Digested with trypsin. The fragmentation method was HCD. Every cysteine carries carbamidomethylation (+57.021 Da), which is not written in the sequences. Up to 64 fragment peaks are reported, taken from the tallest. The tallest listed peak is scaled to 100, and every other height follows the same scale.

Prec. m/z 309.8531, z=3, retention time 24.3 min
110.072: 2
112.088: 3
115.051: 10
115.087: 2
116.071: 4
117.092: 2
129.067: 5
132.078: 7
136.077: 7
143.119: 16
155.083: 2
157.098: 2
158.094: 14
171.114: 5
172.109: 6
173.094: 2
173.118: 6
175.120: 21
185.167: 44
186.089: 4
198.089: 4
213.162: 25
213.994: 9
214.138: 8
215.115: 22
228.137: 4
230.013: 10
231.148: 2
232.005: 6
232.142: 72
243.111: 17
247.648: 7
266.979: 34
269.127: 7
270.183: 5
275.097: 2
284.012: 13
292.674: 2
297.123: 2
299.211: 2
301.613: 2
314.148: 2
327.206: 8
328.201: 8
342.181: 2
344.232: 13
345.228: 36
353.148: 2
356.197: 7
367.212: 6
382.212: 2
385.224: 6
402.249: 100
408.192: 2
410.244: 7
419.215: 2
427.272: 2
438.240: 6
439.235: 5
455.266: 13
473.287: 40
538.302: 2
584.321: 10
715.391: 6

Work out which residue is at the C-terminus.
The residue is arginine (R).

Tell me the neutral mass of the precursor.
926.537 Da, obtained as 3 × (m/z − 1.00728).

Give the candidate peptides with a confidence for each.
  LVGGQAGLGR, probability 99%

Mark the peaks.
immonium R-NH3 112.088, int(GG) 115.051, int(AG) 129.067, int(GL-CO) 143.119, int(VG) 157.098, y1-NH3 158.094, int(GL) 171.114, y3++ 173.118, y1 175.120, a2 185.167, int(GQ) 186.089, b2 213.162, y2-NH3 215.115, int(GLG) 228.137, y2 232.142, int(GGQ) 243.111, b3 270.183, a4 299.211, int(GGQA) 314.148, b4 327.206, y3-NH3 328.201, int(VGGQ) 342.181, y3 345.228, y4-NH3 385.224, y4 402.249, a5 427.272, b5-NH3 438.240, b5 455.266, y5 473.287, y6-NH3 584.321, y8 715.391

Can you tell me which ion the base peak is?
m/z 402.249 is assigned as y4, that is, the last 4 residues (GLGR), charge 1+.